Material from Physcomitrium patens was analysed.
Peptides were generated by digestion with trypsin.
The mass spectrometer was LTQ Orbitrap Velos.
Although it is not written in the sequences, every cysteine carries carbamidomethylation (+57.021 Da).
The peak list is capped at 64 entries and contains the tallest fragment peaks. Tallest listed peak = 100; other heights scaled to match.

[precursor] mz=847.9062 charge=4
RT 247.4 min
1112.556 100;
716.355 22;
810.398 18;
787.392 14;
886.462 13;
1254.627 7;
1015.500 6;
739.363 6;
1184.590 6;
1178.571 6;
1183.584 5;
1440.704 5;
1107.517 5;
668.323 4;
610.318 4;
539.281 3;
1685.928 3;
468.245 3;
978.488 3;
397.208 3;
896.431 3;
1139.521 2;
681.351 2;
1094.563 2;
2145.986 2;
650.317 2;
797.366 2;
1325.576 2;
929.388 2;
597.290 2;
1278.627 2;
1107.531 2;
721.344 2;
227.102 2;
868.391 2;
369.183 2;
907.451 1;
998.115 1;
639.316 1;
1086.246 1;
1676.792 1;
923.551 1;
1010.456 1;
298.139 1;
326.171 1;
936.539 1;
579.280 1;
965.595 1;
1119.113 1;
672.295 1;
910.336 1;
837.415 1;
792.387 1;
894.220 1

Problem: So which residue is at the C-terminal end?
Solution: The residue is arginine (R).

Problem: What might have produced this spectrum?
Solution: EAPVAEAAAPEAAVAEEVNEGEAAPEVAPEVESR (prob. 98%)

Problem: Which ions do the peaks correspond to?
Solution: 716.355 [y6], 787.392 [y7], 886.462 [y8], 1015.500 [y9], 1112.556 [y10], 1183.584 [y11], 1254.627 [y12], 1440.704 [y14], 298.139 [b3], 397.208 [b4], 468.245 [b5], 597.290 [b6], 668.323 [b7], 739.363 [b8], 810.398 [b9], 907.451 [b10], 1107.531 [b12], 1178.571 [b13], 579.280 [b6-H2O], 650.317 [b7-H2O], 721.344 [b8-H2O], 792.387 [b9-H2O], 227.102 [int(PE)], 326.171 [int(PEV)], 539.281 [int(PVAEAA)], 1184.590 [y11 iso1]

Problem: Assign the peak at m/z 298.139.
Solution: The ion at m/z 298.139 is b3, corresponding to the first 3 residues (EAP), charge 1+.

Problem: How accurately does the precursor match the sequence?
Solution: The deviation from the calculated m/z of 847.9061 is +0.1 ppm.

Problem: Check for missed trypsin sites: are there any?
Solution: No.

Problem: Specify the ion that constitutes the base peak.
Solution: m/z 1112.556 is assigned as y10, that is, the last 10 residues (PEVAPEVESR), charge 1+.